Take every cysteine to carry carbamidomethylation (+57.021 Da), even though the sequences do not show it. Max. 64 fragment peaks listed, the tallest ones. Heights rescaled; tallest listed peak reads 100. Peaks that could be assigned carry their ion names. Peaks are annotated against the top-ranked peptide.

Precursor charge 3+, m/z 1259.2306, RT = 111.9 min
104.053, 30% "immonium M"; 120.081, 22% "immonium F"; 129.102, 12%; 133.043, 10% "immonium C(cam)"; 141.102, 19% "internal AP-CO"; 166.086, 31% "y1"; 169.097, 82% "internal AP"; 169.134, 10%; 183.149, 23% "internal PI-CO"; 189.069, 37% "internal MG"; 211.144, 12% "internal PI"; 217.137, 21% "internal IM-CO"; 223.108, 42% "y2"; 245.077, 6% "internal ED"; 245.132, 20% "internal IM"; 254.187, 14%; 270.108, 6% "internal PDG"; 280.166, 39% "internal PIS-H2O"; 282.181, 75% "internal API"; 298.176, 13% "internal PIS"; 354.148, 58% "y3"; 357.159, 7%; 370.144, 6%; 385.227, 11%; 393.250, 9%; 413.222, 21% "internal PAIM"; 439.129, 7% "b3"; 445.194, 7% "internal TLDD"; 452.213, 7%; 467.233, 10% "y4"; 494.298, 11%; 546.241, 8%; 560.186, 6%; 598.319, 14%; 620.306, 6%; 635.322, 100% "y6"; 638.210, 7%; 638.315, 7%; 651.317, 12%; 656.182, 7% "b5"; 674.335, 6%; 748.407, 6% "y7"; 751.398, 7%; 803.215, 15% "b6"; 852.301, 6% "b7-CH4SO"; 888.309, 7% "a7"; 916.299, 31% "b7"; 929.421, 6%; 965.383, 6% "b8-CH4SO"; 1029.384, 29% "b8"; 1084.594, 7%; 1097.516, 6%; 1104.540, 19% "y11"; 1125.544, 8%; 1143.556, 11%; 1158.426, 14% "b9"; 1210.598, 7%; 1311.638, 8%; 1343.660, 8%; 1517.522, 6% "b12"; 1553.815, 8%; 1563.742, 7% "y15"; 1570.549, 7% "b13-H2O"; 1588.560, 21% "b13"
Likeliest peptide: DYCGCM(ox)IIEDEDAPISITLDDTKPDGSLPAIMGF
Confidence: 0.90
Chemical formula: C161H251N37O59S4; Calculated monoisotopic mass: 3774.6661 Da; Error: +1.0 ppm; Intensity explained: 79%; Bonds covered: 16 of 33; Species: Homo sapiens

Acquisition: Species sampled: Homo sapiens. Sample details: method: Q Exactive. Note that fragmentation was by HCD.